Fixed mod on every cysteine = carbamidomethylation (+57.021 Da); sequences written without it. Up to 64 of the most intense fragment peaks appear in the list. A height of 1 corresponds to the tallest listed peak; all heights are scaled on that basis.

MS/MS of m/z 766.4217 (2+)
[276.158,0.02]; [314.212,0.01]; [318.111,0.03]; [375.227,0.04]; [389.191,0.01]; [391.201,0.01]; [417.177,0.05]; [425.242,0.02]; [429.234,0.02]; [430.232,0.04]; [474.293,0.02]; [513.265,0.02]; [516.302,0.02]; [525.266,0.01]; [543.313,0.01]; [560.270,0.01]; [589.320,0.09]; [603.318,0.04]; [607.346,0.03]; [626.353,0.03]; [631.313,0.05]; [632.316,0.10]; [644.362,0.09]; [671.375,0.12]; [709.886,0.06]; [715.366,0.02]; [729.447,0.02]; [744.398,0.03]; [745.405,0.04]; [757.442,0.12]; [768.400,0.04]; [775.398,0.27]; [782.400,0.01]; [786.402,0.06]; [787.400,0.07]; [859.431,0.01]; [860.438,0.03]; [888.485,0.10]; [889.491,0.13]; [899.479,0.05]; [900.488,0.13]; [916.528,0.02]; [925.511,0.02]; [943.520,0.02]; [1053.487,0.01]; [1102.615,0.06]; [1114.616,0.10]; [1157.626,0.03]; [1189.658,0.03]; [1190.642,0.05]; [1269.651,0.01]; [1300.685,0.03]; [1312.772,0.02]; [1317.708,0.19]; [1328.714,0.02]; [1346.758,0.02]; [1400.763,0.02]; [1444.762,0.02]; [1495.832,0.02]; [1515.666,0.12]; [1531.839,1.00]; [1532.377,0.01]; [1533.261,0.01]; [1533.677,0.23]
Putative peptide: LTQSK(hib)IWDVVEK - 0.90
Mods: hydroxyisobutyrylation on K5
Chemical formula: C70H114N16O22
Calculated mass: 1530.8294 Da
Error: -0.3 ppm
Intensity explained: 56%
Cleavages seen: 10 of 11
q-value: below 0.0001
Protein: Complement C3 (C3, P01027)
Taxon: Mus musculus
Order taken from the database: E11-K12
Assigned peaks: 276.158 [y2+] | 375.227 [y3+] | 474.293 [y4+] | 589.320 [y5+] | 775.398 [y6+] | 888.485 [y7+] | 1102.615 [y8+] | 1189.658 [y9+] | 1317.708 [y10+] | 709.886 [y11++] | 430.232 [b4+] | 644.362 [b5+] | 757.442 [b6+] | 943.520 [b7+] | 1157.626 [b9+] | 1300.685 [y10-NH3+] | 1400.763 [y11-H2O+] | 626.353 [b5-H2O+] | 925.511 [b7-H2O+] | 1531.839 [p+] | 543.313 [internal-QSK(hib)I]

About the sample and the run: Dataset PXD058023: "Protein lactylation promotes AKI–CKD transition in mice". Sample origin: Mus musculus. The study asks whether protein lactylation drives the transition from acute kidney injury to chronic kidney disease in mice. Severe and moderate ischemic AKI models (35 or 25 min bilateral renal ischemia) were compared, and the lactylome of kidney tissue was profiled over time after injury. Experimental condition: material: kidney. Digestion: trypsin. MS used: timsTOF Pro. Multiply charged fragments may be listed at their singly charged m/z, since the data were charge-deconvoluted.